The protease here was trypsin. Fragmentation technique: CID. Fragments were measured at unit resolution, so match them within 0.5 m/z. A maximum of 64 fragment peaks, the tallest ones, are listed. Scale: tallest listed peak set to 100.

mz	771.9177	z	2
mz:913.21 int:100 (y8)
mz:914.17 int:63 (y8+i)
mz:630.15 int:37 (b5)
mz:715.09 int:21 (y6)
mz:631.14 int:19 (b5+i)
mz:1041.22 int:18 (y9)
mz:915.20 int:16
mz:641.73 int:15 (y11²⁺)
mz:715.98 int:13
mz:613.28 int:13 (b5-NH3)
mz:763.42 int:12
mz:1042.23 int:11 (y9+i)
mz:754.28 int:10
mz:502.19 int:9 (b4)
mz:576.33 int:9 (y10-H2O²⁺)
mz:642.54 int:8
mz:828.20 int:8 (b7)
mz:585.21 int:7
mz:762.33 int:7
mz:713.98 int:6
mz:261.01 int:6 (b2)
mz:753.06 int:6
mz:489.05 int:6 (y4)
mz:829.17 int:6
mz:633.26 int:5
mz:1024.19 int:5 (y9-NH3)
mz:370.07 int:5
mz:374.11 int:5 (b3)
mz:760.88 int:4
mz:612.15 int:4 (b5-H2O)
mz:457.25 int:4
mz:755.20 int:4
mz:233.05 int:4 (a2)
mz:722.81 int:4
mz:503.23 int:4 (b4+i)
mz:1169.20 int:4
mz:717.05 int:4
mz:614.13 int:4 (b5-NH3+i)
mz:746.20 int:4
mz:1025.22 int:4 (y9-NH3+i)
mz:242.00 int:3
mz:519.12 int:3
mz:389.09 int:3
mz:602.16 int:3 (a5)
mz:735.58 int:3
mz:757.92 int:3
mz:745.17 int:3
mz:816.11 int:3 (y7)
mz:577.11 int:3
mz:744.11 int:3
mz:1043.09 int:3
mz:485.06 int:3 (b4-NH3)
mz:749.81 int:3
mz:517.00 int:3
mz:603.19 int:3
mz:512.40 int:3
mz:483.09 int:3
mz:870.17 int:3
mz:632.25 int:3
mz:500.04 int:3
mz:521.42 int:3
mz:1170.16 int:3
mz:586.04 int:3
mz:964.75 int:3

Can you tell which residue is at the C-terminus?
Arginine (R)

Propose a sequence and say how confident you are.
IFLQQPTPESNLR
P(correct): 0.99

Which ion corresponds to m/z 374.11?
m/z: 374.11 | Ion: b3 | Description: the first 3 residues (IFL), charge 1+

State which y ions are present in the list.
y4, y6, y7, y8, y9 and y11.